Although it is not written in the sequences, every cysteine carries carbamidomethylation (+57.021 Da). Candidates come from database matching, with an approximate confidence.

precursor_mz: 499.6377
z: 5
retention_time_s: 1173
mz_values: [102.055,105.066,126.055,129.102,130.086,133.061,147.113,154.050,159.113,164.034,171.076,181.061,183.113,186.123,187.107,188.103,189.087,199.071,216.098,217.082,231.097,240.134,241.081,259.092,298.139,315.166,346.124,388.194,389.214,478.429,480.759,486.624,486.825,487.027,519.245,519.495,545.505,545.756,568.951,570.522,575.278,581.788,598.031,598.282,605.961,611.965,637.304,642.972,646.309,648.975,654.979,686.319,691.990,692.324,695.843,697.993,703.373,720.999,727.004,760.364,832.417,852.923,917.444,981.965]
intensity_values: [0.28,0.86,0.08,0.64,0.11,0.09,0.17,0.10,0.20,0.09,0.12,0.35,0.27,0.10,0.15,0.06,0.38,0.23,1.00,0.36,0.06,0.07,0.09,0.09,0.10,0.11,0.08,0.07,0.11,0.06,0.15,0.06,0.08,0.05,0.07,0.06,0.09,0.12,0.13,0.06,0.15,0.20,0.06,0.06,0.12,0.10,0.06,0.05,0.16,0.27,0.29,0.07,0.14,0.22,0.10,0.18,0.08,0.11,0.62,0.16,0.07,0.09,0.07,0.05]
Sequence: SQVSEEEGKEVESDKEKGEGGQK at M+1, very likely
Modifications: none
Theoretical neutral mass: 2492.1514 Da
Matched intensity: 65%
Bonds covered: 16 of 22
Precursor neutral mass: 2493.152 Da (M+1 peak)
Order taken from the database: S1-Q2, G8-K9, S13-D14, G18-E19, G20-Q22
Identified fragments: 102.055 immonium E, 129.102 y(1)-H2O, 130.086 y(1)-NH3, 147.113 y(1), 159.113 int(VS-CO), 186.123 int(GK), 187.107 int(VS), 188.103 a(2), 189.087 int(SE-CO), 199.071 b(2)-NH3, 216.098 b(2), 217.082 int(SE), 231.097 int(EE-CO), 241.081 int(EE-H2O), 259.092 int(EE), 298.139 b(3)-NH3, 315.166 b(3), 346.124 int(SEE), 388.194 y(11)(3+), 389.214 y(4), 480.759 y(9)(2+), 568.951 y(16)(3+), 575.278 y(6), 581.788 y(11)(2+), 611.965 y(17)(3+), 637.304 y(12)-H2O(2+), 646.309 y(12)(2+), 654.979 y(18)(3+), 695.843 y(13)(2+), 697.993 y(19)(3+), 703.373 y(7), 727.004 y(20)(3+), 760.364 y(14)(2+), 832.417 y(8), 852.923 y(16)(2+), 917.444 y(17)(2+), 981.965 y(18)(2+)

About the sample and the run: Material from Homo sapiens was analysed. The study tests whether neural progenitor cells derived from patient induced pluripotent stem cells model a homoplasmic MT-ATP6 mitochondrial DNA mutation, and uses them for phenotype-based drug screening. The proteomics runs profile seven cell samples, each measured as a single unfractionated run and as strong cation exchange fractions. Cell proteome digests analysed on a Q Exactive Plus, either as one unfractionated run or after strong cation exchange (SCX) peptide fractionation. Conditions of this sample: method: strong cation exchange fractionation; extract: strong cation exchange peptide fraction; fraction: SCX fraction 4. Cleavage enzyme: trypsin. The method of fragmentation was HCD.